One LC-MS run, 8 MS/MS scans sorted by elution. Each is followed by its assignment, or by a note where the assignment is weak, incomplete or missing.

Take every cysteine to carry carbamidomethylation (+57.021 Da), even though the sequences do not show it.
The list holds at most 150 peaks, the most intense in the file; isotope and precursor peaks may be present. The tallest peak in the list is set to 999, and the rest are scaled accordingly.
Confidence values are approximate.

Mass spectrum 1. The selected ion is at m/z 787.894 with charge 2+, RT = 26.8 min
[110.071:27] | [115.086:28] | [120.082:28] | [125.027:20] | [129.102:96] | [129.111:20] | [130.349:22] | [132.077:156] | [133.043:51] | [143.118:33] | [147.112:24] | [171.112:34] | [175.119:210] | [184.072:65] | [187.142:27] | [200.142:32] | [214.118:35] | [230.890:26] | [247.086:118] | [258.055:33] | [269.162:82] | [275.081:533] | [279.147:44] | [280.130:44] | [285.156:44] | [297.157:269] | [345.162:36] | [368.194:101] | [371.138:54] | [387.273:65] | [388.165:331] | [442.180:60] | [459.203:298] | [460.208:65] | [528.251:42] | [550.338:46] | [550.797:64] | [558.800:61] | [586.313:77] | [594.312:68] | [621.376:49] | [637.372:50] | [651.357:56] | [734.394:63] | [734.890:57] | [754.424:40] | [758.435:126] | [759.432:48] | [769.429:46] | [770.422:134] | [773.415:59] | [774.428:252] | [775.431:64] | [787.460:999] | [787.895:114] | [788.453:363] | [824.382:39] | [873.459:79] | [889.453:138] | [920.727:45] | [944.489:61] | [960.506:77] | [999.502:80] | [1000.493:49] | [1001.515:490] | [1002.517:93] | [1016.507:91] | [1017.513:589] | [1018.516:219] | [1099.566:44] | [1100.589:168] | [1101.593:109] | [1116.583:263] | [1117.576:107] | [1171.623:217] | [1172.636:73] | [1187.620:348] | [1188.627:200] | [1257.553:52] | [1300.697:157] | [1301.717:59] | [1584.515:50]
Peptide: NCLAVGADH(ox)AYLVR, medium, 70%
Fragment matches:
110.07 immonium H
133.04 immonium C(cam)
143.12 AV-CO internal
171.11 AV internal
175.12 y1
247.09 a2
258.06 b2-NH3
275.08 b2
345.16 CLA internal
371.14 b3-NH3
387.27 y3
388.17 b3
442.18 b4-NH3
459.20 b4
460.21 b4 isotope
550.34 y4
558.80 y10^2
594.31 y11^2
621.38 y5
774.43 y6
775.43 y6 isotope
787.90 precursor^2
889.45 y7
999.50 y9-H2O
1017.51 y9
1018.52 y9 isotope
1099.57 y10-NH3
1116.58 y10
1187.62 y11
1188.63 y11 isotope
1300.70 y12

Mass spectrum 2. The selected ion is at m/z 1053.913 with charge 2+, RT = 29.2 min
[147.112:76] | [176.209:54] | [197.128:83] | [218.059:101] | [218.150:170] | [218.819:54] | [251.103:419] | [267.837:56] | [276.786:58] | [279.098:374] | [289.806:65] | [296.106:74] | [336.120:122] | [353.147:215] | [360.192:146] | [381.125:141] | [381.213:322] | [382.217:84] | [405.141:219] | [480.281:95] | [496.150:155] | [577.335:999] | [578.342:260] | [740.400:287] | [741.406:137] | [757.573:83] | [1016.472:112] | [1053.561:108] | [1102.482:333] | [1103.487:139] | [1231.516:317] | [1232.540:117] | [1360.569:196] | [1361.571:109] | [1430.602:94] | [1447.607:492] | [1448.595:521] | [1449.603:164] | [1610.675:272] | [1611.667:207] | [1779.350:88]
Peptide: DYGCYSEESCDYPVYAK picked at isotope +1, high, 99%
Fragment matches:
147.11 y1
197.13 PV internal
218.06 GC internal
218.15 y2
251.10 a2
279.10 b2
336.12 b3
360.19 YPV internal
381.13 YGC internal
381.21 y3
382.22 y3 isotope
480.28 y4
496.15 b4
577.34 y5
578.34 y5 isotope
740.40 y6
741.41 y6 isotope
1102.48 y9
1103.49 y9 isotope
1360.57 y11
1361.57 y11 isotope
1447.61 y12
1610.68 y13
1611.67 y13 isotope

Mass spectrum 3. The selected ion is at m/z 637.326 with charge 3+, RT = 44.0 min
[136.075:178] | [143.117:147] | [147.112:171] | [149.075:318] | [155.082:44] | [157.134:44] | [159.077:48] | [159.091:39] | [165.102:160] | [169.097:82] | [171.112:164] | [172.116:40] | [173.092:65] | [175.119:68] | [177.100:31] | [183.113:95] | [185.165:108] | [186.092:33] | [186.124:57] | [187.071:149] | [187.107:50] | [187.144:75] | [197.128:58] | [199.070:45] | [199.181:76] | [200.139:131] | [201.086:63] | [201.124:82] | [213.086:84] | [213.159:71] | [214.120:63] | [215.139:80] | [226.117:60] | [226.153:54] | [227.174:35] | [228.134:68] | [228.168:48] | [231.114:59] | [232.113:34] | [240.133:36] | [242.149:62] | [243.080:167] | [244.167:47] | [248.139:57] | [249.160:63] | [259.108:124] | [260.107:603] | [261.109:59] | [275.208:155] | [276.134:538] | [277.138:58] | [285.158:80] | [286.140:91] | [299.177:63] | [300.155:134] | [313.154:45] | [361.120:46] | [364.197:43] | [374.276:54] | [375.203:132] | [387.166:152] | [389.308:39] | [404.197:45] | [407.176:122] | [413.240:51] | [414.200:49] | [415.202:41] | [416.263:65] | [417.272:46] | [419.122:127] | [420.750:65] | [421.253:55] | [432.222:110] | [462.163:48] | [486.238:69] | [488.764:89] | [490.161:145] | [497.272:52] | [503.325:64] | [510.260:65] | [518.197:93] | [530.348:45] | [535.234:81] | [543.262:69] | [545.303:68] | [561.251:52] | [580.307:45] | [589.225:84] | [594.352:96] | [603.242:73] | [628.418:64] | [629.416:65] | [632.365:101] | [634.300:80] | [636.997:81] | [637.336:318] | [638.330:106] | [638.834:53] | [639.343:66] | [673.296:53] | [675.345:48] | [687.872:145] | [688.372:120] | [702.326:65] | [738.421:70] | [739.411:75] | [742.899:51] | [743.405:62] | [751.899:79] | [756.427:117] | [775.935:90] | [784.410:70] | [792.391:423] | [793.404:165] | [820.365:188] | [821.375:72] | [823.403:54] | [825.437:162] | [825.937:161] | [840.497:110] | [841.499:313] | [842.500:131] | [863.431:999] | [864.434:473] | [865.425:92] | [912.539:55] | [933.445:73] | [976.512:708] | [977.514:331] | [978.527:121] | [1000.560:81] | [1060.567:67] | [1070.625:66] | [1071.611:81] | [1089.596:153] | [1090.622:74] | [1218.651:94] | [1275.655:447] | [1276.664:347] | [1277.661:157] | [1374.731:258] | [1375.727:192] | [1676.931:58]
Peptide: MQFQVGEIIACEEVKK picked at isotope +1, high, 99%
Fragment matches:
147.11 y1
159.08 GE-CO internal
187.07 GE internal
199.18 II-CO internal
200.14 QV-CO internal
227.17 II internal
228.13 QV internal
232.11 a2
243.08 b2-NH3
248.14 QF-CO internal
260.11 b2
261.11 b2 isotope
275.21 y2
276.13 QF internal
277.14 QF internal isotope
285.16 QVG internal
286.14 VGE internal
300.16 GEI internal
361.12 ACE internal
374.28 y3
375.20 FQV internal
407.18 b3
413.24 GEII internal
414.20 QVGE internal
419.12 CEE internal
432.22 y7^2
488.76 y8^2
490.16 ACEE internal
503.33 y4
535.23 b4
545.30 y9^2
632.37 y5
634.30 b5
687.87 y12^2
688.37 y12^2 isotope
742.90 y13-H2O^2
743.41 y13-H2O^2 isotope
751.90 y13^2
792.39 y6
820.37 b7
821.38 b7 isotope
825.44 y14^2
825.94 y14^2 isotope
863.43 y7
864.43 y7 isotope
933.45 b8
976.51 y8
977.51 y8 isotope
1089.60 y9
1218.65 y10
1275.66 y11
1276.66 y11 isotope
1277.66 y11 2nd isotope
1374.73 y12
1375.73 y12 isotope

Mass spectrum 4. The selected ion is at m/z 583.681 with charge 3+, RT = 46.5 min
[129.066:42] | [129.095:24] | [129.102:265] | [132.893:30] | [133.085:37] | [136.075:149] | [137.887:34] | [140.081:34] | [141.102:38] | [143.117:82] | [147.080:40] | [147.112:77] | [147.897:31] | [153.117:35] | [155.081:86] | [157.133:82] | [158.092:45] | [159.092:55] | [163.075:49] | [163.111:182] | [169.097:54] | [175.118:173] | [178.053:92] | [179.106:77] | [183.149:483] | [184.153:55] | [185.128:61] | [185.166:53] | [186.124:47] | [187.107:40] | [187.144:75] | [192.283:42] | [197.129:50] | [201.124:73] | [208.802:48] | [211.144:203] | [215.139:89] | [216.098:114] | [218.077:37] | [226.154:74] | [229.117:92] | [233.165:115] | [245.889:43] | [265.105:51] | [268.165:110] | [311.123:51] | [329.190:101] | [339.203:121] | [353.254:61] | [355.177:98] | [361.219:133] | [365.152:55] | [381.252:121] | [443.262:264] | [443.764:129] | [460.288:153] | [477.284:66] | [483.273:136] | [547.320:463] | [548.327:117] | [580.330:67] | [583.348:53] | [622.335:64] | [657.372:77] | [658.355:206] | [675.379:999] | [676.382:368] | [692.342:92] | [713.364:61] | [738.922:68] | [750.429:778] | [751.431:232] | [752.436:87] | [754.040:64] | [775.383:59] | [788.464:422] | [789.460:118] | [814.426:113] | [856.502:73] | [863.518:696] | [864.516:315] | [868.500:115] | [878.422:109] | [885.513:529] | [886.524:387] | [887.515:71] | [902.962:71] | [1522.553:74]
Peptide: KPWAPIGLPIQSVSVR picked at isotope +1, high, 99%
Fragment matches:
141.10 AP-CO internal
158.09 y1-NH3
159.09 immonium W
169.10 AP internal
175.12 y1
183.15 PI-CO internal
184.15 PI-CO internal isotope
187.11 SV internal
211.14 PI internal
216.10 QS internal
226.15 b2
268.17 PIG internal
329.19 y6-H2O^2
339.20 PIQ internal
355.18 PWA internal
361.22 y3
381.25 PIGL internal
443.26 y8^2
443.76 y8^2 isotope
460.29 y4
483.27 b4
547.32 y5
548.33 y5 isotope
580.33 b5
583.35 precursor^3
622.34 PWAPIG internal
657.37 y6-H2O
658.36 y6-NH3
675.38 y6
676.38 y6 isotope
750.43 b7
751.43 b7 isotope
752.44 b7 2nd isotope
788.46 y7
789.46 y7 isotope
863.52 b8
864.52 b8 isotope
885.51 y8
886.52 y8 isotope

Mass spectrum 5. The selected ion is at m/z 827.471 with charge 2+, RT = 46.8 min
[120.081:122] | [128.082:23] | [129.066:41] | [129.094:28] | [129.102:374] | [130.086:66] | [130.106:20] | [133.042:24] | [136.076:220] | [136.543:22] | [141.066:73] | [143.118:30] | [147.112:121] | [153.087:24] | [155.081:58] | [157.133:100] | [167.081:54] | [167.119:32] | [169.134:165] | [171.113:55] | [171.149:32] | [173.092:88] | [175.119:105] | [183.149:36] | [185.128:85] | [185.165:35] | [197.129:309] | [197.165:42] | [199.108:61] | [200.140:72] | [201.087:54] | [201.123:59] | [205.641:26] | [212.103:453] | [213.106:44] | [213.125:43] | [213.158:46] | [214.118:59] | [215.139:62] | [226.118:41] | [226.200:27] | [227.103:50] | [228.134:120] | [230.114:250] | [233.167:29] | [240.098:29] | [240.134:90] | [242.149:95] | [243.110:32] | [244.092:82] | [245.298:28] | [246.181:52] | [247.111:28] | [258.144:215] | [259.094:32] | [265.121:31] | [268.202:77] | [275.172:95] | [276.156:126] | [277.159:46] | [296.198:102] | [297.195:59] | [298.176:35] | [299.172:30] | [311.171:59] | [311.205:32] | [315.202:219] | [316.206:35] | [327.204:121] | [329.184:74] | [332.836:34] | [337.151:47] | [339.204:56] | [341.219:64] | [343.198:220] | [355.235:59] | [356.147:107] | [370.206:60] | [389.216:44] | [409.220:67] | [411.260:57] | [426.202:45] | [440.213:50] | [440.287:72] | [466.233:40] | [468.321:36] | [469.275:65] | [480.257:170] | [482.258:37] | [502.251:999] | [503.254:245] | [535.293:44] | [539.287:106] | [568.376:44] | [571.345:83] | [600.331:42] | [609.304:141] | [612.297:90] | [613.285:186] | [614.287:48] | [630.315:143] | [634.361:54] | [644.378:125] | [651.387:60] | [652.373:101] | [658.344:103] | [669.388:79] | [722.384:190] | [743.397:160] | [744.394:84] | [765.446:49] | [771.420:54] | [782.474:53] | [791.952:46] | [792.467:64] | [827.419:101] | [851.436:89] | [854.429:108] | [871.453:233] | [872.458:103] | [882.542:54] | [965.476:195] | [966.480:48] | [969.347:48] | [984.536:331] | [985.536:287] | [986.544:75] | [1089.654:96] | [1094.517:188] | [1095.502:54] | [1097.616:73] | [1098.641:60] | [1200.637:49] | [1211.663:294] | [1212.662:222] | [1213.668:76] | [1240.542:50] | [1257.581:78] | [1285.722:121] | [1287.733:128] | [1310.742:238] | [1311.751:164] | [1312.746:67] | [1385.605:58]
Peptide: GTAIVNLIQLQPEEK picked at isotope +1, high, 99%
Fragment matches:
129.10 y1-H2O
130.09 y1-NH3
130.11 y1-H2O isotope
141.07 b2-H2O
147.11 y1
155.08 TA-H2O internal
157.13 AI-CO internal
173.09 TA internal
185.13 AI internal
185.17 IV-CO internal
199.11 PE-CO internal
200.14 NL-CO internal
212.10 b3-H2O
213.11 b3-H2O isotope
213.16 IV internal
214.12 VN internal
226.12 QP internal
227.10 PE internal
228.13 NL internal
230.11 b3
242.15 IQ internal
258.14 y2-H2O
259.09 EE internal
276.16 y2
277.16 y2 isotope
315.20 a4
316.21 a4 isotope
327.20 IVN internal
339.20 LQP internal
341.22 NLI internal
343.20 b4
355.24 LIQ internal
356.15 PEE internal
370.21 QLQ internal
440.29 IVNL internal
468.32 LIQL internal
469.28 NLIQ internal
502.25 y4
503.25 y4 isotope
539.29 b6-NH3
612.30 y5-H2O
613.29 y5-NH3
614.29 y5-NH3 isotope
630.32 y5
651.39 b7-H2O
652.37 b7-NH3
669.39 b7
743.40 y6
744.39 y6 isotope
765.45 b8-NH3
782.47 b8
854.43 y7-NH3
871.45 y7
872.46 y7 isotope
984.54 y8
985.54 y8 isotope
986.54 y8 2nd isotope
1097.62 y9
1211.66 y10
1212.66 y10 isotope
1213.67 y10 2nd isotope
1310.74 y11
1311.75 y11 isotope
1312.75 y11 2nd isotope

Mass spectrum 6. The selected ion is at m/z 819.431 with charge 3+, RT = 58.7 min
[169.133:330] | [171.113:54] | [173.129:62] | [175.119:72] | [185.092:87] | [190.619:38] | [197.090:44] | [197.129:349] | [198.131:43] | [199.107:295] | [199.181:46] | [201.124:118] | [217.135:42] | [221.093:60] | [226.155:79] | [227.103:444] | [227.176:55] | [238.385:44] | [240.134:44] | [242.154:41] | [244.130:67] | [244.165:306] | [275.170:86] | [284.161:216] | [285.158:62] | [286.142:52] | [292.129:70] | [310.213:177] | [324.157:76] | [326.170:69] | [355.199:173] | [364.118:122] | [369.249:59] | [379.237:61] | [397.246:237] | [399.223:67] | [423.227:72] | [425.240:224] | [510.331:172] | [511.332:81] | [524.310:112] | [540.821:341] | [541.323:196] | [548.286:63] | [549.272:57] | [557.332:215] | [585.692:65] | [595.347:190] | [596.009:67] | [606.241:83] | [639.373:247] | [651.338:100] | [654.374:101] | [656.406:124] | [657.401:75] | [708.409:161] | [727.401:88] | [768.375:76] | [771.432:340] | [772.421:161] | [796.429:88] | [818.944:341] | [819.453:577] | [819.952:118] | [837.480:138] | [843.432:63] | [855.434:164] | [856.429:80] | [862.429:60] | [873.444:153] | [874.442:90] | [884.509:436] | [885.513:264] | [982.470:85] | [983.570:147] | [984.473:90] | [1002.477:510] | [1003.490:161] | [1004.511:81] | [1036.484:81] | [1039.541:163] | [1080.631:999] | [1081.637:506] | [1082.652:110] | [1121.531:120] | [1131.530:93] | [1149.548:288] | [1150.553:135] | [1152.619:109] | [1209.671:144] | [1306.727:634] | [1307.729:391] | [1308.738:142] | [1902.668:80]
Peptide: SPVILESM(ox)EFPEPVIDVAIEPK picked at isotope +1, high, 99%
Fragment matches:
169.13 PV-CO internal
171.11 VA internal
185.09 b2
197.13 PV internal
198.13 PV internal isotope
199.11 PE-CO internal
199.18 IL-CO internal
226.16 y2-H2O
227.10 PE internal
227.18 IL internal
244.17 y2
284.16 b3
286.14 DVA internal
310.21 PVI internal
324.16 PEP internal
326.17 EPV internal
355.20 y3-H2O
364.12 ESM(ox) internal
369.25 a4
379.24 b4-H2O
397.25 b4
399.22 IDVA internal
423.23 PEPV internal
425.24 PVID internal
510.33 b5
511.33 b5 isotope
524.31 PVIDV internal
540.82 y10^2
541.32 y10^2 isotope
557.33 y5
595.35 PVIDVA internal
639.37 b6
651.34 PEPVID internal
656.41 y6
727.40 y13^2
771.43 y7
855.43 b8-H2O
873.44 b8
874.44 b8 isotope
884.51 y8
885.51 y8 isotope
983.57 y9
984.47 b9-H2O
1002.48 b9
1080.63 y10
1081.64 y10 isotope
1131.53 b10-H2O
1149.55 b10
1150.55 b10 isotope
1209.67 y11
1306.73 y12
1307.73 y12 isotope
1308.74 y12 2nd isotope

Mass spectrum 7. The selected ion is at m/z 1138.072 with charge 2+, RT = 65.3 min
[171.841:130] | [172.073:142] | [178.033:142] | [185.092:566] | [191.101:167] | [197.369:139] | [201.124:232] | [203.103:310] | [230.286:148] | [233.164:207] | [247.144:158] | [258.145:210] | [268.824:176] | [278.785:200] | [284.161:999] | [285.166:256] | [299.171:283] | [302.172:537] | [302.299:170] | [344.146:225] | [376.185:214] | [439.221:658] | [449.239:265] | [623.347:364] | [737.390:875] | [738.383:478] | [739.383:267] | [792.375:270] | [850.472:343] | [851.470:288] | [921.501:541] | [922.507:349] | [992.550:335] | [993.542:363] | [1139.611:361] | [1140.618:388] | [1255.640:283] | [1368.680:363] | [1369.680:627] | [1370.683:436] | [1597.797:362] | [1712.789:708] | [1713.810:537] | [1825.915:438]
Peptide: TTVFLDDIN(deam)DFAAINAIYEK picked at isotope +1, medium, 80%; else TTVFLDDINDFAAIN(deam)AIYEK picked at isotope +1, very low, 5%
Fragment matches for the first candidate:
185.09 b2-H2O
201.12 TV internal
203.10 b2
247.14 VF internal
258.15 y2-H2O
284.16 b3-H2O
285.17 b3-H2O isotope
299.17 AIN internal
302.17 b3
344.15 LDD internal
439.22 y3
449.24 b4
623.35 y5
737.39 y6
792.38 b7
850.47 y7
851.47 y7 isotope
921.50 y8
922.51 y8 isotope
992.55 y9
1369.68 y12
1370.68 y12 isotope
1597.80 y14
1712.79 y15
1825.92 y16

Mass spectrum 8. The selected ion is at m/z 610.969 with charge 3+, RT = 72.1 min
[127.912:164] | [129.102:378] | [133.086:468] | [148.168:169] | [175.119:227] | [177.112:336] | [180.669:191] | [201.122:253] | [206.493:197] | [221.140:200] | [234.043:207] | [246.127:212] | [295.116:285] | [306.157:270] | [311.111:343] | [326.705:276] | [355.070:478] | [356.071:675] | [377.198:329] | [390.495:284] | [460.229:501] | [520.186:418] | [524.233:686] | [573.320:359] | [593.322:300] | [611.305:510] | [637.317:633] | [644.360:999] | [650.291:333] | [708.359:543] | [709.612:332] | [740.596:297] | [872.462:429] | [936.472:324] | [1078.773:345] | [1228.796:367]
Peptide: DKFVCLMDLALM(ox)AMR picked at isotope +1, fairly high, 95%
Fragment matches:
175.12 y1
306.16 y2
377.20 y3
460.23 y8-NH3^2
520.19 CLMD internal
524.23 y4
573.32 y5-CH4SO
637.32 y5
644.36 y6-CH4SO
650.29 b5
708.36 y6
872.46 y8-CH4SO
936.47 y8

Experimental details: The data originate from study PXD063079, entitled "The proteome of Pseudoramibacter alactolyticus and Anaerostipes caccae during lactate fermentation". The study covers Anaerostipes caccae and Pseudoramibacter alactolyticus. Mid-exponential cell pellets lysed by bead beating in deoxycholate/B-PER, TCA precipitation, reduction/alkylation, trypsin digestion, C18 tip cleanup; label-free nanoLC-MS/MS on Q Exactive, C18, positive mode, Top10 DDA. Sample conditions: material: cells; time: mid-exponential phase. Enzyme: trypsin. Fragmentation was carried out by HCD, with Q Exactive as the instrument.